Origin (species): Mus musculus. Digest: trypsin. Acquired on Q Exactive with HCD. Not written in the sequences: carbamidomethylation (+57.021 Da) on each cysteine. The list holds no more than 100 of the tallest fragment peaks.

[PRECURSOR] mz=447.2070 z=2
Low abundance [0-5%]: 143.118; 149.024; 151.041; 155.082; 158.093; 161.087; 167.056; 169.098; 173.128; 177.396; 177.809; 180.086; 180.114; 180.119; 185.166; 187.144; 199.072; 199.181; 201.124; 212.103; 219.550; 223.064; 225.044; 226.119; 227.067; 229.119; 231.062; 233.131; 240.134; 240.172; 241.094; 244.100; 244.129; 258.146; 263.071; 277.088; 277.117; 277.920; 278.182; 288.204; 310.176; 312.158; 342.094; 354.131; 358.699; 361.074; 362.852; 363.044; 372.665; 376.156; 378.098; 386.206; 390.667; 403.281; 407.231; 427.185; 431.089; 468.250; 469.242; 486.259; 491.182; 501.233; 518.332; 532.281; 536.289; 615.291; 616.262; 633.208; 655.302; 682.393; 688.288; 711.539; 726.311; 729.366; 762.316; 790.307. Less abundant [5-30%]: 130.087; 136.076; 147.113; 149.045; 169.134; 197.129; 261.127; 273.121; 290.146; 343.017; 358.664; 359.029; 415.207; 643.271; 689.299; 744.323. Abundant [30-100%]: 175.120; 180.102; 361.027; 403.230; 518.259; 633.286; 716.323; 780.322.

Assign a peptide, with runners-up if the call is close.
LM(ox)DDLDR (confidence 99%)

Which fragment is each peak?
175.12: y1, 290.15: y2, 403.23: y3, 518.26: y4, 633.29: y5, 780.32: y6, 390.67: y6^2, 261.13: b2, 376.16: b3, 491.18: b4, 158.09: y1-17, 273.12: y2-17, 386.21: y3-17, 501.23: y4-17, 616.26: y5-17, 716.32: y6-64, 762.32: y6-18, 358.66: y6-64^2, 197.13: b2-64, 312.16: b3-64, 427.19: b4-64, 233.13: a2, 415.21: precursor-64^2, 378.10: int(M(ox)DD)

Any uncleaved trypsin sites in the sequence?
No missed cleavages.

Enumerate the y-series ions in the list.
y1, y2, y3, y4, y5 and y6.